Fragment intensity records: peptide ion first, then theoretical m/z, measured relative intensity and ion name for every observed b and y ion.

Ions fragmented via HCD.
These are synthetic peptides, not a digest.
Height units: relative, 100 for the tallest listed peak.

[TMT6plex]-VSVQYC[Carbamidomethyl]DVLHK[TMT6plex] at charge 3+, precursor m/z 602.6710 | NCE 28
257.171 65 y2^2
313.713 29 y3^2
329.239 7 b1
363.247 21 y4^2
376.276 56 y1
416.271 4 b2
420.761 6 y5^2
500.776 8 y6^2
513.335 100 y2
515.339 18 b3
582.308 8 y7^2
626.419 44 y3
643.398 48 b4
715.869 13 b10^2
725.487 5 y4
739.387 5 y10^2
806.461 21 b5
840.514 9 y5
966.492 4 b6
1000.545 4 y6
1081.519 34 b7
1163.608 1 y7
1180.587 15 b8
1293.671 15 b9

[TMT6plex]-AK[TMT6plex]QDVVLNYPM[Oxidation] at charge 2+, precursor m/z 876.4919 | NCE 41
166.053 29 y1
263.106 100 y2
301.207 5 b1
426.169 5 y3
500.813 72 b5^2
550.347 71 b6^2
606.889 26 b7^2
658.465 12 b2
663.911 29 b8^2
745.443 5 b9^2
786.524 9 b3
901.551 81 b4
1000.619 29 b5
1099.688 21 b6
1212.772 7 b7
1326.815 14 b8

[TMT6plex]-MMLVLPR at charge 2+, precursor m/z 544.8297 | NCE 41
175.119 33 y1
272.172 31 y2
361.211 27 b1
385.256 9 y3
484.324 8 y4
492.251 54 b2
597.408 9 y5
605.335 100 b3
704.404 73 b4
728.449 15 y6
817.488 13 b5

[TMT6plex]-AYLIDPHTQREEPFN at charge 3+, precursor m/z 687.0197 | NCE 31
133.061 6 y1
280.129 3 y2
301.207 6 b1
377.182 13 y3
464.271 8 b2
520.292 2 b7^2
577.355 13 b3
579.270 13 y9^2
627.797 60 y10^2
690.439 7 b4
791.368 1 y6
805.466 100 b5
841.939 5 b12^2
919.427 3 y7
963.999 1 b14^2
1020.474 12 y8
1157.533 1 y9

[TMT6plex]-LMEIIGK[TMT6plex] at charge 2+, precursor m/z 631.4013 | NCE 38
343.254 92 b1
376.276 27 y1
433.297 97 y2
474.295 39 b2
546.381 68 y3
603.337 100 b3
659.465 39 y4
716.421 56 b4
788.508 26 y5
829.505 28 b5
886.527 7 b6
919.548 40 y6

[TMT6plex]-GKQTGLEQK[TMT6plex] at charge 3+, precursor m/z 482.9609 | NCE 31
317.192 5 y3^2
351.211 7 b5^2
376.276 100 y1
407.753 7 b6^2
415.287 55 b2
504.334 86 y2
543.345 29 b3
633.377 90 y3
644.393 14 b4
701.414 26 b5
746.461 14 y4
803.482 31 y5
814.498 12 b6
943.541 7 b7

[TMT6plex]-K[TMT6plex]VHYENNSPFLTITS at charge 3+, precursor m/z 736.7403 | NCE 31
106.050 1 y1
207.098 26 y2
320.182 3 y3
412.281 4 b3^2
421.229 1 y4
493.813 4 b4^2
558.334 7 b5^2
587.428 3 b1
615.356 9 b6^2
672.377 26 b7^2
681.382 2 y6
715.893 100 b8^2
764.420 7 b9^2
823.555 2 b3
837.954 69 b10^2
894.496 23 b11^2
945.020 11 b12^2
1001.562 1 b13^2
1430.779 1 b8

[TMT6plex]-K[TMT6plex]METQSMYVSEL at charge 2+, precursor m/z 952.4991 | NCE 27
261.145 1 y2
348.177 4 y3
447.245 2 y4
582.328 11 b6^2
587.428 4 b1
610.308 1 y5
647.849 43 b7^2
718.469 1 b2
729.380 100 b8^2
778.914 95 b9^2
822.430 39 b10^2
847.511 3 b3
886.952 39 b11^2
948.559 2 b4
1076.617 4 b5
1163.649 3 b6
1294.690 7 b7
1457.753 4 b8
1556.822 2 b9

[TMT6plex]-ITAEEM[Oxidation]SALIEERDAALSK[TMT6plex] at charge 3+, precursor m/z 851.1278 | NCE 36
343.254 95 b1
376.276 85 y1
444.302 40 b2
463.308 50 y2
495.301 45 y7^2
515.339 30 b3
559.822 100 y8^2
576.392 30 y3
624.343 10 y9^2
644.382 50 b4
647.429 30 y4
680.885 10 y10^2
718.466 55 y5
737.427 10 y11^2
772.946 45 y12^2
773.424 70 b5
816.462 35 y13^2
833.493 30 y6
889.980 5 y14^2
917.459 10 b14^2
954.501 10 y15^2
1019.022 5 y16^2
1054.541 10 y17^2
1078.529 15 b8
1088.554 5 b18^2
1105.065 20 y18^2
1118.637 10 y8
1191.613 15 b9
1247.679 10 y9
1304.697 5 b10
1360.763 5 y10
1473.847 5 y11

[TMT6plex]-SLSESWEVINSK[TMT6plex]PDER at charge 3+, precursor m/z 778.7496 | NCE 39
175.119 32 y1
304.162 100 y2
317.202 19 b1
419.188 1 y3
430.286 12 b2
437.253 2 y5^2
480.769 3 y6^2
516.241 19 y4
517.318 9 b3
537.791 3 y7^2
594.333 6 y8^2
643.867 8 y9^2
646.361 22 b4
708.388 2 y10^2
733.393 32 b5
801.428 1 y11^2
844.944 3 y12^2
873.499 2 y5
910.004 4 b12^2
919.472 13 b6
952.981 2 y14^2
960.531 5 y6
1009.523 2 y15^2
1016.044 9 b14^2
1048.515 23 b7
1074.574 10 y7
1080.565 4 b15^2
1147.583 7 b8
1187.658 6 y8
1260.667 3 b9
1286.727 3 y9
1415.769 1 y10